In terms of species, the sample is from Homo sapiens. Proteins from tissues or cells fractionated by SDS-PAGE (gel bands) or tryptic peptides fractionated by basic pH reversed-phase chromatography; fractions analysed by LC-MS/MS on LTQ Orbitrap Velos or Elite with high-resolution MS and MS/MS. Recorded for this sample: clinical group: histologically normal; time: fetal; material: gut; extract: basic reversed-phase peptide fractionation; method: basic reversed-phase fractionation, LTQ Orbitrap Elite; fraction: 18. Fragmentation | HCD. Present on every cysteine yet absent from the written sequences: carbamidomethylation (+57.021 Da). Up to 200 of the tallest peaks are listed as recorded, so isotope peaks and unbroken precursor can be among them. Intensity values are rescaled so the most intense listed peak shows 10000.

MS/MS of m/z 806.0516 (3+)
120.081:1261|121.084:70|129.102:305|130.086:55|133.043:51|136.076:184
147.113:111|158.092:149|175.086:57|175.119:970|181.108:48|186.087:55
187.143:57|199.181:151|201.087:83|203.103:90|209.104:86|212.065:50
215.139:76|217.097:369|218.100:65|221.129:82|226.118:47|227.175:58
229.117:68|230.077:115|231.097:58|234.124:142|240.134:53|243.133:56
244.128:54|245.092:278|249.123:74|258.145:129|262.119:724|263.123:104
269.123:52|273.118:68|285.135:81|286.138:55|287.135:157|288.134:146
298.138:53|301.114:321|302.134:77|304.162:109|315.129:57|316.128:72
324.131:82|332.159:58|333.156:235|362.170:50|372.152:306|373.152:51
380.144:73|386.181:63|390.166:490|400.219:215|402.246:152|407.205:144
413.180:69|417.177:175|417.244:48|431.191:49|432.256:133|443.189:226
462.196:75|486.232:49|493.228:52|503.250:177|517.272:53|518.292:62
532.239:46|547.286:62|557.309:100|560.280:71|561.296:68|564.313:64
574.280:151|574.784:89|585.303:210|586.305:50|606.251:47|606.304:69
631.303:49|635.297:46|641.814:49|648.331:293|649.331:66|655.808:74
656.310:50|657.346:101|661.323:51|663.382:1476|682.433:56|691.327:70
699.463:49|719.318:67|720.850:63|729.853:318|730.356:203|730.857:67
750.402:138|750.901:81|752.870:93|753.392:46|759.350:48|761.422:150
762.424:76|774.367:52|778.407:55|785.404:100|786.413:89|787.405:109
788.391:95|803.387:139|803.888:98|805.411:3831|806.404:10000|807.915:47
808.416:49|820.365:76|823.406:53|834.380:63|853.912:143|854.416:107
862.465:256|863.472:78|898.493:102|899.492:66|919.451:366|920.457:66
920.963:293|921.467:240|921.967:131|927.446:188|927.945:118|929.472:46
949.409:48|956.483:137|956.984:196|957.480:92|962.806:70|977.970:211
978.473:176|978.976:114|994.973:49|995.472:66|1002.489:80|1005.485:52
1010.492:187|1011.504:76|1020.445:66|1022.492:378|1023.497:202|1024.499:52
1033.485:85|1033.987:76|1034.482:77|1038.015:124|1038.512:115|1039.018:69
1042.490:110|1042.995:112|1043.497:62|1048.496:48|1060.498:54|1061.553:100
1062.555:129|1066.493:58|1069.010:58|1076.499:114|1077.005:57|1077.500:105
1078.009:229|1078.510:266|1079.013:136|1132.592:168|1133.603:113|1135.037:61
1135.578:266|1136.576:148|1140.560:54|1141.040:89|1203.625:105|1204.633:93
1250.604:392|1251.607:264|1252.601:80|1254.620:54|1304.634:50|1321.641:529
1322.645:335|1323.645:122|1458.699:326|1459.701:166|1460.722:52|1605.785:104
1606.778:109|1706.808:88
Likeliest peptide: FNAETFTFHADICTLSEKER
Match confidence: 0.90
Close rivals: n/a
Mods: only the fixed ones; Formula: C106H158N28O35S; Calculated mass: 2415.1165 Da; Error: +6.8 ppm; Matched intensity: 33%; Backbone bonds with an ion: 19 of 19; Organism: Homo sapiens; Neutral mass: 2415.133 Da; Order taken from the database: none
Peaks accounted for: [(120.081, "imm(F)"), (175.119, "y1"), (262.119, "b2"), (1321.641, "y11"), (1250.604, "y10"), (1022.492, "y8"), (1322.645, "y11 iso1"), (1458.699, "y12"), (729.853, "y12^2"), (648.331, "y5"), (245.092, "b2-NH3"), (1135.578, "y9"), (1078.510, "y18^2 iso1"), (1251.607, "y10 iso1"), (862.465, "y7"), (333.156, "b3"), (1078.009, "y18^2"), (977.970, "y16^2"), (730.356, "y12^2 iso1"), (1023.497, "y8 iso1"), (927.446, "y15^2"), (978.473, "y16^2 iso1"), (1459.701, "y12 iso1"), (287.135, "y2-NH3"), (761.422, "y6"), (158.092, "y1-NH3"), (1136.576, "y9 iso1"), (853.912, "y14^2"), (234.124, "a2"), (803.387, "y13^2"), (1079.013, "y18^2 iso2"), (432.256, "y3"), (258.145, "internal EK"), (1323.645, "y11 iso2"), (927.945, "y15^2 iso1"), (978.976, "y16^2 iso2"), (1042.995, "y17^2 iso1"), (1042.490, "y17^2"), (304.162, "y2"), (854.416, "y14^2 iso1"), (263.123, "b2 iso1"), (803.888, "y13^2 iso1"), (203.103, "internal ET-CO"), (1706.808, "y14"), (209.104, "internal HA"), (1033.485, "y17-H2O^2"), (201.087, "internal AE"), (324.131, "internal HAD"), (221.129, "internal TF-CO"), (285.135, "internal FH"), (1252.601, "y10 iso2"), (863.472, "y7 iso1"), (1034.482, "y17-H2O^2 iso2"), (302.134, "internal AET"), (1033.987, "y17-H2O^2 iso1"), (215.139, "internal TL"), (762.424, "y6 iso1"), (462.196, "b4"), (249.123, "internal TF"), (316.128, "b3-NH3"), (121.084, "imm(F) iso1"), (561.296, "y4"), (229.117, "internal DI"), (730.857, "y12^2 iso2"), (649.331, "y5 iso1"), (386.181, "internal TFH"), (720.850, "y12-H2O^2"), (1043.497, "y17^2 iso2"), (1135.037, "y19^2"), (1069.010, "y18-H2O^2"), (231.097, "internal ET"), (187.143, "internal TL-CO"), (315.129, "internal NAE"), (186.087, "internal NA"), (240.134, "internal EK-H2O"), (1024.499, "y8 iso2"), (133.043, "imm(C(cam))"), (661.323, "y11^2"), (631.303, "y5-NH3"), (181.108, "internal HA-CO")]